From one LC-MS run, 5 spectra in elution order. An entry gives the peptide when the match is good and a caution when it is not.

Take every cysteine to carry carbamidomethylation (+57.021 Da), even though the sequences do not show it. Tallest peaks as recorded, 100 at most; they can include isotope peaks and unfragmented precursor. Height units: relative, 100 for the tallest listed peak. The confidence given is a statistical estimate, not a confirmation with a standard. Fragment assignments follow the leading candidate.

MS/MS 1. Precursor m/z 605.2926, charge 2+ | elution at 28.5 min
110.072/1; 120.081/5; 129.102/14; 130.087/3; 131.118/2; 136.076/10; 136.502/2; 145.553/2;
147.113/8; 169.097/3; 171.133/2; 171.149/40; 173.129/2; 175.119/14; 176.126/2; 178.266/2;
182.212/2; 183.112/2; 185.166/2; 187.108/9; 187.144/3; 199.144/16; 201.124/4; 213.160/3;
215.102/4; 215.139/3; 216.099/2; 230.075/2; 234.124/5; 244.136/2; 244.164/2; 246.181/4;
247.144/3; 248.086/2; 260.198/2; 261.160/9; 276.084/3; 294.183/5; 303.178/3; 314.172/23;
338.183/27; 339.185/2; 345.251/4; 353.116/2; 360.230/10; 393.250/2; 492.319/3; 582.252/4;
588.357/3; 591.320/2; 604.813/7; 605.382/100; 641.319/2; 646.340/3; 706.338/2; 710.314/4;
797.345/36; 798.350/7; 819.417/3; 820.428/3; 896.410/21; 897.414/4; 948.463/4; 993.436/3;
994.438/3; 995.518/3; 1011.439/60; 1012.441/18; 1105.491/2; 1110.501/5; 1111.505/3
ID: unassigned

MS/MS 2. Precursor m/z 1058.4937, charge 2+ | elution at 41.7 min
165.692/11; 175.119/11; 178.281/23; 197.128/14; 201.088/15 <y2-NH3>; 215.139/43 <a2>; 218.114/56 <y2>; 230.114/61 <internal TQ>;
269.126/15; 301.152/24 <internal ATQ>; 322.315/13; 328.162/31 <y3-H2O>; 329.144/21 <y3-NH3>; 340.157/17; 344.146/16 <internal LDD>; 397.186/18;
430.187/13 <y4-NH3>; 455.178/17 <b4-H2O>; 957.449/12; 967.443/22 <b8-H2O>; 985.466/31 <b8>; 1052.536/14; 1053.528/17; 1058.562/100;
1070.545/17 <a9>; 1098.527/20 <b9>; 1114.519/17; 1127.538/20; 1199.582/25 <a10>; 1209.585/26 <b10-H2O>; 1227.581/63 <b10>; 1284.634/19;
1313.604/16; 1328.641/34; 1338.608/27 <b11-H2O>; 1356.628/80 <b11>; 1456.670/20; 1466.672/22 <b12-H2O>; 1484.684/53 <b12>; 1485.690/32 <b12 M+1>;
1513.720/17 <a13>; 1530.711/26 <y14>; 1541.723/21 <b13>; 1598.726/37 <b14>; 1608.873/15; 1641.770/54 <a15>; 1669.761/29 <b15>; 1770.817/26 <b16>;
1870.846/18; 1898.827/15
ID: ELDDLNERLEEQGGATQAQ
Certainty: 0.99
Elemental formula: C85H138N26O37 | Matched intensity: 68% | Cleavages seen: 11 of 18

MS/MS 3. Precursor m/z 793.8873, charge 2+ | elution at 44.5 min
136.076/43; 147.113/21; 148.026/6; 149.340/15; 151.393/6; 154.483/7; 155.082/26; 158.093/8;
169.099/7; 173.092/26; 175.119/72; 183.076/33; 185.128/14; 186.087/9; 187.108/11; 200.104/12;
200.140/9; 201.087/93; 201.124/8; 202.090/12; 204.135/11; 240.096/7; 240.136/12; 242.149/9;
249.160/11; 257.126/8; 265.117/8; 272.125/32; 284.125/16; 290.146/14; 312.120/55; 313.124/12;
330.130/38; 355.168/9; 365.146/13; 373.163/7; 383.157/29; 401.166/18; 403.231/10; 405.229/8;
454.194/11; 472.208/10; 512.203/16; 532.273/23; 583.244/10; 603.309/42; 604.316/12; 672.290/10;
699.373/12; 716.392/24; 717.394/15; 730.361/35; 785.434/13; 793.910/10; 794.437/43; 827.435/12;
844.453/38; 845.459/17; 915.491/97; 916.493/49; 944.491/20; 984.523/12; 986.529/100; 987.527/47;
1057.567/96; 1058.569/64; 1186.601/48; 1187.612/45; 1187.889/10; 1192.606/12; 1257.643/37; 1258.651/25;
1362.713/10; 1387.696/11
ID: not identified

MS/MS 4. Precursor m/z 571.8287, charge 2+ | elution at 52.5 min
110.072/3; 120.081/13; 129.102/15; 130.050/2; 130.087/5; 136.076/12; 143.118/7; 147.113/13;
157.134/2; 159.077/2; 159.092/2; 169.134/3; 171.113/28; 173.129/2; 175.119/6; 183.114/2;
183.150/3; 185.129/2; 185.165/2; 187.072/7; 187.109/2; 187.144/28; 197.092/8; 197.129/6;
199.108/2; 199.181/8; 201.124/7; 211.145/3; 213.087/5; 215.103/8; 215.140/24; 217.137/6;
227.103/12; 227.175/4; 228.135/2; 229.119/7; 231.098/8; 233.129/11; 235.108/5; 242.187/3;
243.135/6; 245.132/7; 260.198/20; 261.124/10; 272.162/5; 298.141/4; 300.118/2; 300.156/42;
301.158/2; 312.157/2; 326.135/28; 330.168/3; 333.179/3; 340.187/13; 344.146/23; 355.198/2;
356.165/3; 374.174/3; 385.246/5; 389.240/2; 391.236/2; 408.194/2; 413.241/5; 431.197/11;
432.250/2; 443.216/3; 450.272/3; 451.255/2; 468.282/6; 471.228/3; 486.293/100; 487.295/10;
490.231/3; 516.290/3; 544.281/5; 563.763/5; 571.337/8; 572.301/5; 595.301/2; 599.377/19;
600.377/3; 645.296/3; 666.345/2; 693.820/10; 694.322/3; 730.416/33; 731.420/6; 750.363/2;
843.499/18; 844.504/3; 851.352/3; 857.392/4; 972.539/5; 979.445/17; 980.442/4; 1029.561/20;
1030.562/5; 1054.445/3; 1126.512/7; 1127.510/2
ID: not identified

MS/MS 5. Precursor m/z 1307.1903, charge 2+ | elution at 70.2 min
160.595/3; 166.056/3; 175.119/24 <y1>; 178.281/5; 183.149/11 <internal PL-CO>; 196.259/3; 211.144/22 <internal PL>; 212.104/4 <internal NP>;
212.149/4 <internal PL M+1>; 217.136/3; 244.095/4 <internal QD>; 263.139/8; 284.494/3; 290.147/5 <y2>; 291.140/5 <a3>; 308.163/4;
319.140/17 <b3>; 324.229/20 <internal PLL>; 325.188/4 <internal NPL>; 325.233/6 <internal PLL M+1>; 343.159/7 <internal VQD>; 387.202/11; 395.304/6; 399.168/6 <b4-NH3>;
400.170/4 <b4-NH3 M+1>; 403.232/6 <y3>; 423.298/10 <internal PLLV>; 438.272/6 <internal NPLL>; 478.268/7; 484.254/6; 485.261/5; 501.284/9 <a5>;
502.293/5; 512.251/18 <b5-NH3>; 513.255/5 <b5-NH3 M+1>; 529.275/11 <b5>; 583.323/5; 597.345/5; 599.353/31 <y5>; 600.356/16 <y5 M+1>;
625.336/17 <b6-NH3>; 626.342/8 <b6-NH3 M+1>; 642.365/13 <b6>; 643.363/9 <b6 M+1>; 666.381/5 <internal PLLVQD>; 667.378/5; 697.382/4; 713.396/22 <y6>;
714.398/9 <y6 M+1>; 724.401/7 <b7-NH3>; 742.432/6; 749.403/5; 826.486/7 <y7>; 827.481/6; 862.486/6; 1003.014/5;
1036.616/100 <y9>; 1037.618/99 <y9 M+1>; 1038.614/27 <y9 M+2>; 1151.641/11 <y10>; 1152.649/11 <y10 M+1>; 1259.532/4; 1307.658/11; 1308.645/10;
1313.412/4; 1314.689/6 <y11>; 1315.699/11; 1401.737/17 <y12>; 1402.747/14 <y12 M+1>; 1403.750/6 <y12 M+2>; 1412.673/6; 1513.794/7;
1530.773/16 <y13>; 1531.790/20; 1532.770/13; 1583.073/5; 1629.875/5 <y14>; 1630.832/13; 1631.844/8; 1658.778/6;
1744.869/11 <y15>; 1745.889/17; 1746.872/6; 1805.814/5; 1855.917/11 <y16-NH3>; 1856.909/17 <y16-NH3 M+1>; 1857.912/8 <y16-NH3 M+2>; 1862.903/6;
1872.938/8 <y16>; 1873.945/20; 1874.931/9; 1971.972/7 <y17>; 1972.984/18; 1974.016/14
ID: FGNPLLVQDVESYDPILNPVLN(+0.98)R
Certainty: 0.99
Elemental formula: C119H185N29O37 | Matched intensity: 69% | Cleavages seen: 17 of 22

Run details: Recorded for this sample: organism: Pseudodiploria clivosa; material: coral nubbin (tissue with skeleton). enzyme=trypsin. The instrument in this experiment was Orbitrap Fusion Lumos.